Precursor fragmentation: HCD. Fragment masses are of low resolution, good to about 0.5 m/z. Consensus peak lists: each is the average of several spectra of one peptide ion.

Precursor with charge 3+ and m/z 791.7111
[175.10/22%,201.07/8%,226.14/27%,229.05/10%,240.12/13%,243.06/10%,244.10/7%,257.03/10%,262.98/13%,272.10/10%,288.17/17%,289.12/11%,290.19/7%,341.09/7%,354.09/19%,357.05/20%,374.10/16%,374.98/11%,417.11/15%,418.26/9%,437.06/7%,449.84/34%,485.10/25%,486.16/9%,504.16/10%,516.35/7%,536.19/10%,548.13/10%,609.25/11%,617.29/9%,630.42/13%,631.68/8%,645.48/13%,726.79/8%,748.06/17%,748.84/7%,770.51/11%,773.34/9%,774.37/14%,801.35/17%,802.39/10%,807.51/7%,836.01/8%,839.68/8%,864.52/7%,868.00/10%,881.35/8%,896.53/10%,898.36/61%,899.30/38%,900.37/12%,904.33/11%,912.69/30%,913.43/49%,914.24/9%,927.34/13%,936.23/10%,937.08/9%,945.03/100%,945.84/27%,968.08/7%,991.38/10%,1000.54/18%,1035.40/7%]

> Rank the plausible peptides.
MPQQPGGPQVNGM(ox)HPPSTAGVNR 99%

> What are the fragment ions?
y1 (175.10) | y2 (289.12) | y5 (516.35) | y6 (617.29) | y8 (801.35) | y9 (898.36) | y9^2 (449.84) | y10 (1035.40) | y14^2 (726.79) | y17^2 (868.00) | y18^2 (896.53) | y19^2 (945.03) | b2 (229.05) | b3 (357.05) | b4 (485.10) | y9-NH3 (881.35) | b9-NH3 (904.33) | a2 (201.07) | b4 M+1 (486.16) | y8 M+1 (802.39) | y9 M+1 (899.30)

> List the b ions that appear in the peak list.
b2, b3 and b4.

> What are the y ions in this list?
y1, y2, y5, y6, y8, y9, y10, y14, y17, y18 and y19.

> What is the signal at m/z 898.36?
Ion: y9. m/z: 898.36. Corresponds to the last 9 residues (PPSTAGVNR), charge 1+.

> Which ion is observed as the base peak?
The signal at m/z 945.03 corresponds to y19^2, namely the last 19 residues (PGGPQVNGMHPPSTAGVNR), charge 2+.